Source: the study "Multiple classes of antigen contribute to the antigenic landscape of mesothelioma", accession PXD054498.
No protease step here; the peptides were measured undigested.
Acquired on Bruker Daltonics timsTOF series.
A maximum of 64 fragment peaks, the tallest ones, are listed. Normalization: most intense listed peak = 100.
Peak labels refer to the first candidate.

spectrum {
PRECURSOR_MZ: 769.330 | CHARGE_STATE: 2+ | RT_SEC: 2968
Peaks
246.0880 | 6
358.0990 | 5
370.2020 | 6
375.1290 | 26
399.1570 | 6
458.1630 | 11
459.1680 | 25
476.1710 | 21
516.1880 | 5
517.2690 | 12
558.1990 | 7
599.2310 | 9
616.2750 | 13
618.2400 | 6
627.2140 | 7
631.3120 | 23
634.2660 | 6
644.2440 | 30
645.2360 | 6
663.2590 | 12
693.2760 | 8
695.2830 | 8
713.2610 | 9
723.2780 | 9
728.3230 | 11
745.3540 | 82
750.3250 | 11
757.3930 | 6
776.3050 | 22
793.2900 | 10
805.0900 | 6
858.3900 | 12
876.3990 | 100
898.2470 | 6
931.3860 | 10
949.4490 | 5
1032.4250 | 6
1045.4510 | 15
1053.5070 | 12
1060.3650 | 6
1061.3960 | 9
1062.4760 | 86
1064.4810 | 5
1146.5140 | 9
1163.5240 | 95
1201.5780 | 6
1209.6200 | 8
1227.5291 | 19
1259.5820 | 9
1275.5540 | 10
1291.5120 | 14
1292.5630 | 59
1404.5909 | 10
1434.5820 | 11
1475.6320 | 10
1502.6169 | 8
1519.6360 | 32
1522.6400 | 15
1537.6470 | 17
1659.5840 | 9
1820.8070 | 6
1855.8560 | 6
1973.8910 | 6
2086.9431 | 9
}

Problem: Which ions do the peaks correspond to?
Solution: 370.2020: y3, 517.2690: y4, 631.3120: y5, 745.3540: y6, 876.3990: y7, 1062.4760: y8, 1163.5240: y9, 1292.5630: y10, 246.0880: b2, 375.1290: b3, 476.1710: b4, 793.2900: b6, 728.3230: y6-NH3, 858.3900: y7-H2O, 1045.4510: y8-NH3, 1146.5140: y9-NH3, 1275.5540: y10-NH3, 358.0990: b3-NH3, 458.1630: b4-H2O, 644.2440: b5-H2O, 645.2360: b5-NH3, 1537.6470: parent

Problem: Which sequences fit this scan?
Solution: NMETWMNNFHTL 0.99

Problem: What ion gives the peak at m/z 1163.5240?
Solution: It is y9 at m/z 1163.5240: the last 9 residues (TWMNNFHTL), charge 1+.